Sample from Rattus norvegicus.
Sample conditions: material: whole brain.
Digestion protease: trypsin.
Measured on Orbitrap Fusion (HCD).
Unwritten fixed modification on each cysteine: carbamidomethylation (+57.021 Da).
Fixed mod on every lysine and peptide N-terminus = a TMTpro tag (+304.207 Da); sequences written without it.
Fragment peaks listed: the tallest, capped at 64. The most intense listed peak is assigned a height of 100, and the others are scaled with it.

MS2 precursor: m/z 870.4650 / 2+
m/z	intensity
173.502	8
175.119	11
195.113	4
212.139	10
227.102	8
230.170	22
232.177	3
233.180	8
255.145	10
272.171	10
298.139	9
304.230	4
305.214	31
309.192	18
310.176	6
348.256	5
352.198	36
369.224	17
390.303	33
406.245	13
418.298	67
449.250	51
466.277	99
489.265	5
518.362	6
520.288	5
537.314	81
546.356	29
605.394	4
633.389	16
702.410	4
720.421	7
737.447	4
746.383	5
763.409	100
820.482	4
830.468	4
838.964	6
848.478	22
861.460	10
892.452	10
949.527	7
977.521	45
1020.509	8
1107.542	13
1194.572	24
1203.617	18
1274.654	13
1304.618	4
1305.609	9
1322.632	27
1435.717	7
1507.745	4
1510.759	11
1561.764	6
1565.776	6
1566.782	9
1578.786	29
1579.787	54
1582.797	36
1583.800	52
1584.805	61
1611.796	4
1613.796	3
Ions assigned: 175.119 = y(1), 195.113 = internal-PP, 227.102 = internal-EP, 255.145 = y(2)-NH3, 272.171 = y(2), 298.139 = internal-PEA, 305.214 = intact tag, 352.198 = y(3)-NH3, 369.224 = y(3), 390.303 = a(1), 418.298 = b(1), 449.250 = y(4)-NH3, 466.277 = y(4), 518.362 = a(2), 520.288 = y(5)-NH3, 537.314 = y(5), 546.356 = b(2), 605.394 = a(3), 633.389 = b(3), 702.410 = b(4)-H2O, 720.421 = b(4), 746.383 = y(7)-NH3, 763.409 = y(7), 820.482 = a(5), 830.468 = b(5)-H2O, 848.478 = b(5), 861.460 = precursor-H2O 2+, 892.452 = y(8), 949.527 = a(6), 977.521 = b(6), 1020.509 = y(9), 1107.542 = y(10), 1194.572 = y(11), 1203.617 = b(8), 1274.654 = b(9), 1304.618 = y(12)-H2O, 1305.609 = y(12)-NH3, 1322.632 = y(12)
Candidate: LQSSQEPEAPPPR
Match probability: 99%
Other contenders: none in contention
Modified residues: only the fixed ones
Molecular formula: C69[13C]7H123N19[15N]2O25
Calculated monoisotopic mass: 1738.9175 Da
Precursor error: -1.2 ppm
Matched intensity: 69%
Cleavages seen: 11 of 12
Protein: Melanoma-associated antigen D1 (Maged2, A0A0G2K8U1)
Position in protein: 262-274
Taxon: Rattus norvegicus
Observed mass: 1738.915 Da